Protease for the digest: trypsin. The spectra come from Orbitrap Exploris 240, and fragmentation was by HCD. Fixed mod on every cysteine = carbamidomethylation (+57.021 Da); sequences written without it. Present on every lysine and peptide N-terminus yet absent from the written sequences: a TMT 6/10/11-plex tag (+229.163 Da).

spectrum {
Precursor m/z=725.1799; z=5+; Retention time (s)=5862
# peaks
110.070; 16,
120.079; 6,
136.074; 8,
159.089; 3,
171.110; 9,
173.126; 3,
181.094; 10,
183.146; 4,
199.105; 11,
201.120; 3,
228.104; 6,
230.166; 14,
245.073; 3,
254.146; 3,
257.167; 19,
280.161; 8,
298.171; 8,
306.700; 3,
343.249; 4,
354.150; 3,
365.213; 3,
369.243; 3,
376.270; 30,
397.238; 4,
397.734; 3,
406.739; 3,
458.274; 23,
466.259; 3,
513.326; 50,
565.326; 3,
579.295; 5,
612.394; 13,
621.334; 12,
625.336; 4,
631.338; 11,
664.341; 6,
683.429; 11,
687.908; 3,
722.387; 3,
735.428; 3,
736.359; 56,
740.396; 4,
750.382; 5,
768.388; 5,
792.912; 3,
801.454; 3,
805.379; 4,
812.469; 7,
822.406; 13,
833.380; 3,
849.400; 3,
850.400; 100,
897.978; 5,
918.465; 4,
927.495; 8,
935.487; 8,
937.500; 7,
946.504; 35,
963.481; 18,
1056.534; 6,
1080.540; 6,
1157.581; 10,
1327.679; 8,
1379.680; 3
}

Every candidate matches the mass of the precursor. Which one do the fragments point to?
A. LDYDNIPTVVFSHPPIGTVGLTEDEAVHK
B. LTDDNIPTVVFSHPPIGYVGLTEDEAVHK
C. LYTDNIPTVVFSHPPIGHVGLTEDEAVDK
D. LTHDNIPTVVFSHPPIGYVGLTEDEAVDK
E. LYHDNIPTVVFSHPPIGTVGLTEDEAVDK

A = LDYDNIPTVVFSHPPIGTVGLTEDEAVHK. Matched b and y ions by option: 23 for A, 14 for B, 3 for C, 3 for D and 3 for E.

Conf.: very high
Matched peaks: 376.270 -> y1; 513.326 -> y2; 257.167 -> y2^2; 612.394 -> y3; 306.700 -> y3^2; 683.429 -> y4; 812.469 -> y5; 406.739 -> y5^2; 927.495 -> y6; 1056.534 -> y7; 1157.581 -> y8; 579.295 -> y8^2; 1327.679 -> y10; 664.341 -> y10^2; 792.912 -> y13^2; 897.978 -> y15^2; 946.504 -> y16^2; 631.338 -> y16^3; 343.249 -> b1; 458.274 -> b2; 621.334 -> b3; 736.359 -> b4; 850.400 -> b5; 963.481 -> b6; 397.734 -> y5-H2O^2; 937.500 -> y16-H2O^2; 833.380 -> b5-NH3; 822.406 -> a5; 935.487 -> a6; 171.110 -> int IG; 173.126 -> int TV-CO; 181.094 -> int PT-H2O; 199.105 -> int PT; 201.120 -> int TV; 245.073 -> int ED; 280.161 -> int PTV-H2O; 298.171 -> int PTV; 365.213 -> int PPIG; 397.238 -> int PTVV; 466.259 -> int PPIGT; 565.326 -> int PPIGTV; 110.070 -> imm(H); 120.079 -> imm(F); 136.074 -> imm(Y); 230.166 -> cleaved tag